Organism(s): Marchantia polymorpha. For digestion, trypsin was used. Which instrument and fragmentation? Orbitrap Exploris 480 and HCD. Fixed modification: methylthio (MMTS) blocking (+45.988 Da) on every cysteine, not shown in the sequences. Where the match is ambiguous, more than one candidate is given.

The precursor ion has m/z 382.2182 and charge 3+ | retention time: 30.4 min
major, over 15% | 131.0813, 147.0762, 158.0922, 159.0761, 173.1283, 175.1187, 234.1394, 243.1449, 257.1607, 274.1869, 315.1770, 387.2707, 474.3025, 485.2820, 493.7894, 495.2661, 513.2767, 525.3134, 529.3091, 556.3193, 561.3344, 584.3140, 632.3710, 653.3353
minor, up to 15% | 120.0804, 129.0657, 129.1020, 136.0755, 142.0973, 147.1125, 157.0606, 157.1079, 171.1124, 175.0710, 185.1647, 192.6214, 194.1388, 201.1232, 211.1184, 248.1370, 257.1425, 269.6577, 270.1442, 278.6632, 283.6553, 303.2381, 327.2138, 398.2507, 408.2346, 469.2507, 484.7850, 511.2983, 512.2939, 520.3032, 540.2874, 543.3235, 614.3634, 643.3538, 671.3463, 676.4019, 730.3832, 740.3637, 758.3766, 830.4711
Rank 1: SARPTASSLVR
Conf.: 99%
Modified residues: none
Chemical formula: C47H85N17O16
Calculated mass: 1143.6360 Da
Precursor mass error: -2.8 ppm
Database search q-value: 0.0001
Observed mass: 1143.633 Da
Residues the ladder does not order: P4-T5
Ion assignments: 131.08 a2, 147.08 internal-SS-CO, 157.06 internal-SS-H2O, 157.11 y1-H2O, 158.09 b3++, 159.08 b2, 173.13 internal-SL-CO, 175.07 internal-SS, 175.12 y1, 194.14 y3++, 201.12 internal-SL, 248.14 b5-H2O++, 257.14 b5++, 257.16 y2-NH3, 270.14 internal-PTA, 274.19 y2, 283.66 b6-H2O++, 315.18 b3, 387.27 y3, 474.30 y4, 484.79 y9-H2O++, 485.28 a5, 493.79 y9++, 495.27 b5-H2O, 513.28 b5, 520.30 y10-H2O++, 529.31 y10++, 543.32 y5-H2O, 556.32 a6, 561.33 y5, 584.31 b6, 614.36 y6-H2O, 632.37 y6, 643.35 a7, 653.34 b7-H2O, 671.35 b7, 730.38 a8, 740.36 b8-H2O, 758.38 b8, 830.47 y8